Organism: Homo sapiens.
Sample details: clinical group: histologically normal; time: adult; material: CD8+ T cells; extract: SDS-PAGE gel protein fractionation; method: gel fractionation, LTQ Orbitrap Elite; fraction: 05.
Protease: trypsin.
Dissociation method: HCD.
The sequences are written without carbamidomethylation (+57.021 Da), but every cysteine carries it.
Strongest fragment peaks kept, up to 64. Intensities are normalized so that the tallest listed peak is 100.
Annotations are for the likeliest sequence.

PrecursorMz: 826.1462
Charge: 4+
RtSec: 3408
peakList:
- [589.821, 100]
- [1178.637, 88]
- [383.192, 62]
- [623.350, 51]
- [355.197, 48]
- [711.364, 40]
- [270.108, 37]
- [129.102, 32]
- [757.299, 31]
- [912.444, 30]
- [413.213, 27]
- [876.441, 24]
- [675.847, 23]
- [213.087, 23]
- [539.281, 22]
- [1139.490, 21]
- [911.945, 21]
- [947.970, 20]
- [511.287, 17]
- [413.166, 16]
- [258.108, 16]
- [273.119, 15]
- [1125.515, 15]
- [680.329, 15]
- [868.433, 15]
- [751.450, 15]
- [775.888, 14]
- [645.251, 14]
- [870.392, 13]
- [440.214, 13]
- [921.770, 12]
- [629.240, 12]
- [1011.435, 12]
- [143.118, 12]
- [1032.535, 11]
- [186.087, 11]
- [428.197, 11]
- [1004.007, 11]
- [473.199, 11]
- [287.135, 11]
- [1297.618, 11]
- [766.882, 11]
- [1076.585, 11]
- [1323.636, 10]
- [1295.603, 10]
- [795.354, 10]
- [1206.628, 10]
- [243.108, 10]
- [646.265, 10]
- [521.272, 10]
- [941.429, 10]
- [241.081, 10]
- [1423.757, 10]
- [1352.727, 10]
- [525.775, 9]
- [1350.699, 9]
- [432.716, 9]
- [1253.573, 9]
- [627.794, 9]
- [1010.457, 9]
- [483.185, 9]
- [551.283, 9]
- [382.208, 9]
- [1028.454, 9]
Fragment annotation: 413.213 y3; 623.350 y5; 751.450 y6; 1178.637 y10; 589.821 y10++; 1350.699 y12; 675.847 y12++; 711.364 y13++; 775.888 y14++; 868.433 y16++; 911.945 y17++; 1004.007 y19++; 921.770 y26+++; 539.281 b6; 766.882 y14-H2O++; 521.272 b6-H2O; 129.102 a2; 511.287 a6; 186.087 internal GQ; 213.087 internal PN(+0.98); 258.108 internal EQ; 270.108 internal PN(+0.98)G; 273.119 internal SGQ; 383.192 internal PN(+0.98)GI; 413.166 internal PAED; 428.197 internal PGCL; 551.283 internal PN(+0.98)GIPA; 629.240 internal PAEDSE; 912.444 y17++ M+1
Interpretation: GVPN(+0.98)GIPAEDSEQLASGQEAGDPGCLKPLHEK 0.90
Mass error: -0.3 ppm | Share of listed intensity explained: 62% | Backbone bonds with an ion: 11 of 31 | From protein: Integrin alpha-L (ITGAL, P20701) | Location: 1130-1161 | Organism: Homo sapiens | Order not fixed by the main ion series: G1-I6, P7-Q13, L14-A15, G17-Q18, G21-D22, P23-L26, P28-L29, H30-K32